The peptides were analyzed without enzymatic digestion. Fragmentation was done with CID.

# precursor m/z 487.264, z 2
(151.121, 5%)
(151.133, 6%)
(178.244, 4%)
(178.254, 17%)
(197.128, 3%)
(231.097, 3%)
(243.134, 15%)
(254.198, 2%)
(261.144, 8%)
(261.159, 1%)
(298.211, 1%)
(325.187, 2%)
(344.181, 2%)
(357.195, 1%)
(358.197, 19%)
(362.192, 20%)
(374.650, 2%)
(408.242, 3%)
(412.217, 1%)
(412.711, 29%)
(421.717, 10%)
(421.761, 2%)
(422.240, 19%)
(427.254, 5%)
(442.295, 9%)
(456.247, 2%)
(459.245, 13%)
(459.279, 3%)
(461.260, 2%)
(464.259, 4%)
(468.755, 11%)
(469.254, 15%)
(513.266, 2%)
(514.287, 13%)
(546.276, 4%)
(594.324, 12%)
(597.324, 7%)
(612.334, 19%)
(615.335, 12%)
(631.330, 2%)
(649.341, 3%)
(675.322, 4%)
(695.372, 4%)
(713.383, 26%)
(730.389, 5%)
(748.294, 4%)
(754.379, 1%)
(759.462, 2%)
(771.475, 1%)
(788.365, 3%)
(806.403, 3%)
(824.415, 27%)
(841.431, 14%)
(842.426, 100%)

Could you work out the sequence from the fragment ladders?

The precursor at m/z 487.264 with charge 2+ has a neutral mass of 972.513 Da.

y series, read from the C-terminus, starting from water plus a proton (19.018):
y2 261.144: +242.126 = a gap that may be E + L/I, or K + N (this step gives no order)
y3 362.192: +101.048 = T
y4 461.260: +99.068 = V
y6 649.341: +188.081 = a gap that may be G + M, or S + T (this step gives no order)
Difference between MH+ and the last y ion: 324.18 = an open gap

Starting from a proton (1.007), the b series reads from the N-terminus:
b? 325.187: +324.180 = an open gap
b? 412.217: +87.030 = S
b? 513.266: +101.049 = T
b? 612.334: +99.068 = V
b? 713.383: +101.049 = T
b? 842.426: +129.043 = E
Interval from the last b ion to the full peptide (MH+ less H2O): 113.08 = L/I

Combined: [324.180]STVTEL. These steps give only the mass of each gap. Each L may be isoleucine.

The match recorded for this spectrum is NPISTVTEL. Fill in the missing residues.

Gap 324.180 -> NPI (324.180)
The whole peptide comes to 972.513 Da, against 972.513 measured.

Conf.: probable
What each peak is:
- b8, 842.426
- b8-H2O, 824.415
- b7, 713.383
- y3, 362.192
- b6, 612.334
- y2-H2O, 243.134
- b6-H2O, 594.324
- y2, 261.144
- b7-H2O, 695.372
- y6, 649.341
- int. TE, 231.097
- b3, 325.187
- y6-H2O, 631.330
- y4, 461.260
- b5, 513.266
- y3-H2O, 344.181
- b4, 412.217